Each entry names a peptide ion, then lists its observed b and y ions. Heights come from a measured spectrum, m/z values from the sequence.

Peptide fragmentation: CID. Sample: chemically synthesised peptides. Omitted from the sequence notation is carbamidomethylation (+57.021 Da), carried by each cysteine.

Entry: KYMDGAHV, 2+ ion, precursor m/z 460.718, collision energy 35
<peaks>
m/z = 803.350 | rel = 73 | assignment = b(7)+
m/z = 792.334 | rel = 877 | assignment = y(7)+
m/z = 666.292 | rel = 239 | assignment = b(6)+
m/z = 629.271 | rel = 459 | assignment = y(6)+
m/z = 595.254 | rel = 9 | assignment = b(5)+
m/z = 538.233 | rel = 208 | assignment = b(4)+
m/z = 498.231 | rel = 113 | assignment = y(5)+
m/z = 423.206 | rel = 33 | assignment = b(3)+
m/z = 402.179 | rel = 1000 | assignment = b(7)++
m/z = 396.671 | rel = 14 | assignment = y(7)++
m/z = 383.204 | rel = 253 | assignment = y(4)+
m/z = 333.649 | rel = 24 | assignment = b(6)++
m/z = 326.182 | rel = 8 | assignment = y(3)+
m/z = 315.139 | rel = 3 | assignment = y(6)++
m/z = 298.131 | rel = 3 | assignment = b(5)++
m/z = 292.166 | rel = 47 | assignment = b(2)+
m/z = 255.145 | rel = 121 | assignment = y(2)+
m/z = 192.106 | rel = 3 | assignment = y(4)++
</peaks>

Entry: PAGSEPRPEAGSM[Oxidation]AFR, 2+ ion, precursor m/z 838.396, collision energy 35
<peaks>
m/z = 1501.674 | rel = 92 | assignment = b(15)+
m/z = 1450.674 | rel = 2 | assignment = y(13)+
m/z = 1354.606 | rel = 27 | assignment = b(14)+
m/z = 1283.568 | rel = 24 | assignment = b(13)+
m/z = 1234.600 | rel = 52 | assignment = y(11)+
m/z = 1137.547 | rel = 7 | assignment = y(10)+
m/z = 1136.533 | rel = 28 | assignment = b(12)+
m/z = 1049.501 | rel = 27 | assignment = b(11)+
m/z = 992.480 | rel = 42 | assignment = b(10)+
m/z = 981.446 | rel = 204 | assignment = y(9)+
m/z = 921.442 | rel = 374 | assignment = b(9)+
m/z = 884.393 | rel = 8 | assignment = y(8)+
m/z = 789.870 | rel = 63 | assignment = y(15)++
m/z = 755.350 | rel = 243 | assignment = y(7)+
m/z = 754.352 | rel = 102 | assignment = y(14)++
m/z = 751.341 | rel = 44 | assignment = b(15)++
m/z = 725.841 | rel = 39 | assignment = y(13)++
m/z = 695.347 | rel = 197 | assignment = b(7)+
m/z = 684.313 | rel = 48 | assignment = y(6)+
m/z = 682.325 | rel = 48 | assignment = y(12)++
m/z = 677.806 | rel = 64 | assignment = b(14)++
m/z = 642.288 | rel = 38 | assignment = b(13)++
m/z = 627.292 | rel = 30 | assignment = y(5)+
m/z = 617.803 | rel = 1000 | assignment = y(11)++
m/z = 569.277 | rel = 20 | assignment = y(10)++
m/z = 568.770 | rel = 4 | assignment = b(12)++
m/z = 540.260 | rel = 10 | assignment = y(4)+
m/z = 539.246 | rel = 10 | assignment = b(6)+
m/z = 525.254 | rel = 10 | assignment = b(11)++
m/z = 496.743 | rel = 8 | assignment = b(10)++
m/z = 491.227 | rel = 10 | assignment = y(9)++
m/z = 461.225 | rel = 5 | assignment = b(9)++
m/z = 442.193 | rel = 84 | assignment = b(5)+
m/z = 393.224 | rel = 25 | assignment = y(3)+
m/z = 322.187 | rel = 15 | assignment = y(2)+
m/z = 313.151 | rel = 14 | assignment = b(4)+
</peaks>

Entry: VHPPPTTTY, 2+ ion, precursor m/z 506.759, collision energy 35
<peaks>
m/z = 913.441 | rel = 8 | assignment = y(8)+
m/z = 831.436 | rel = 1000 | assignment = b(8)+
m/z = 776.383 | rel = 408 | assignment = y(7)+
m/z = 730.388 | rel = 783 | assignment = b(7)+
m/z = 679.330 | rel = 20 | assignment = y(6)+
m/z = 629.341 | rel = 228 | assignment = b(6)+
m/z = 582.277 | rel = 37 | assignment = y(5)+
m/z = 528.293 | rel = 53 | assignment = b(5)+
m/z = 485.224 | rel = 95 | assignment = y(4)+
m/z = 457.224 | rel = 19 | assignment = y(8)++
m/z = 431.240 | rel = 38 | assignment = b(4)+
m/z = 416.222 | rel = 718 | assignment = b(8)++
m/z = 384.177 | rel = 200 | assignment = y(3)+
m/z = 365.698 | rel = 10 | assignment = b(7)++
m/z = 334.187 | rel = 18 | assignment = b(3)+
m/z = 315.174 | rel = 15 | assignment = b(6)++
m/z = 283.129 | rel = 694 | assignment = y(2)+
m/z = 237.135 | rel = 527 | assignment = b(2)+
m/z = 216.124 | rel = 14 | assignment = b(4)++
m/z = 182.081 | rel = 666 | assignment = y(1)+
</peaks>